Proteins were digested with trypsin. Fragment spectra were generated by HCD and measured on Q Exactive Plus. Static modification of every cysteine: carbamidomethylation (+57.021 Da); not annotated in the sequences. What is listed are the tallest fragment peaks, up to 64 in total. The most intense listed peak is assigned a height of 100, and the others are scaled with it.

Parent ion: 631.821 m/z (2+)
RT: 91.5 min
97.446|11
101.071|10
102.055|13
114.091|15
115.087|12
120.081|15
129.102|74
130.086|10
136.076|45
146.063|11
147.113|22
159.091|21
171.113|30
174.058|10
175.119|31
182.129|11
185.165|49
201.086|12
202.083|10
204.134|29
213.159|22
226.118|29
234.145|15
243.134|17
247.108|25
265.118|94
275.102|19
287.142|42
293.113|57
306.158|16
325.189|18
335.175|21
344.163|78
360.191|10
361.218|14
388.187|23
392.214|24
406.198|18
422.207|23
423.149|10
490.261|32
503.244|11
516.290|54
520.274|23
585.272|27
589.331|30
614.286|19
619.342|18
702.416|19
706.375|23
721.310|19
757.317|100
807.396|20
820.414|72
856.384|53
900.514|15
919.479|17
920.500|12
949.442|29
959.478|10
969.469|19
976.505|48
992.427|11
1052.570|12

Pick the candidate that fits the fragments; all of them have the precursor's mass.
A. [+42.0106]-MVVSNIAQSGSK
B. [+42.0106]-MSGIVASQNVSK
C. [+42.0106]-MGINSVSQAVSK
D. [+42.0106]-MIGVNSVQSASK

D. In terms of matched b and y ions, the counts are 3 for A, 3 for B, 6 for C and 12 for D.

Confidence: high
Assignments: y1 +K (147.113), y2 +S (234.145), y4 +SA (392.214), y5 +Q (520.274), y6 +V (619.342), y7 +S (706.375), y8 +N (820.414), y9 +V (919.479), y10 +G (976.505), b1 +[+42.0106]-M (174.058), b2 +I (287.142), b3 +G (344.163), y1-H2O (129.102), y1-NH3 (130.086), y5-NH3 (503.244), y10-NH3 (959.478), a1 (146.063), imm(Q) (101.071)